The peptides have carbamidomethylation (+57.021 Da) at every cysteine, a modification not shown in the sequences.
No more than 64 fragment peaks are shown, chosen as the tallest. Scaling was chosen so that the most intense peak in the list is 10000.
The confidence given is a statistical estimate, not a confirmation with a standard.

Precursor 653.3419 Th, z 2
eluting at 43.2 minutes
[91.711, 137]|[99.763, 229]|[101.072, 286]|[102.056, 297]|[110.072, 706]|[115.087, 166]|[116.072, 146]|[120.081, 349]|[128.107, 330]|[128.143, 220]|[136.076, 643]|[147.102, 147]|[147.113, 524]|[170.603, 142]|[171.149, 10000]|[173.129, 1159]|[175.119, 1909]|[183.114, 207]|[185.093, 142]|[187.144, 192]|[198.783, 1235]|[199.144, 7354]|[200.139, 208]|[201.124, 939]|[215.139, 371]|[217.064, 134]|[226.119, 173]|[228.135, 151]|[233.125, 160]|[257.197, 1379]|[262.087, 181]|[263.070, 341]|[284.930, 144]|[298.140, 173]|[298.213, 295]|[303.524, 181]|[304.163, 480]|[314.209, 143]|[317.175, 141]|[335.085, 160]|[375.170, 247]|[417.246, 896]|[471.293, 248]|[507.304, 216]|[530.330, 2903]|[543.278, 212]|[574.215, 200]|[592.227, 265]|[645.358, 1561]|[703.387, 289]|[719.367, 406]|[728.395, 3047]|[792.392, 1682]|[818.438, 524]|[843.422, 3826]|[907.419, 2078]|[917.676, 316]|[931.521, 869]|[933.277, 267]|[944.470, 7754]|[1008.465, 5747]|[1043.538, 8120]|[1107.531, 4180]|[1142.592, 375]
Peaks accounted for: 175.119 -> y1 +R; 304.163 -> y2 +E; 417.246 -> y3 +I; 530.330 -> y4 +L; 645.358 -> y5 +D; 792.392 -> y6 +M(+15.99); 907.419 -> y7 +D; 1008.465 -> y8 +T; 1107.531 -> y9 +V; 199.144 -> b2 +VV; 298.213 -> b3 +V; 728.395 -> y6-CH4SO; 843.422 -> y7-CH4SO; 944.470 -> y8-CH4SO; 1043.538 -> y9-CH4SO; 171.149 -> a2; 173.129 -> internal VT-CO; 183.114 -> internal VT-H2O; 201.124 -> internal VT; 263.070 -> internal DM(+15.99); 102.056 -> immonium E
Rank 1: VVVTDM(+15.99)DLIER (99%)
Mods: oxidation on M6 | Elemental formula: C55H96N14O20S | Theoretical neutral mass: 1304.6646 Da | Share of listed intensity explained: 83% | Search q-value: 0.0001 | Protein match: E1 ubiquitin-activating enzyme (A0A3Q0KRK3) | Taxon: Schistosoma mansoni | Measured neutral mass: 1304.669 Da

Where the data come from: The sample derives from Schistosoma mansoni. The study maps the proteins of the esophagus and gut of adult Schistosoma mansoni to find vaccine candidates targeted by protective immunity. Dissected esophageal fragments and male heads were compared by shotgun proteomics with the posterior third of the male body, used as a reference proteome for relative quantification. Sample details: material: esophageal fragment; time: adult, 45 days after mouse infection. The enzyme used for digestion was trypsin.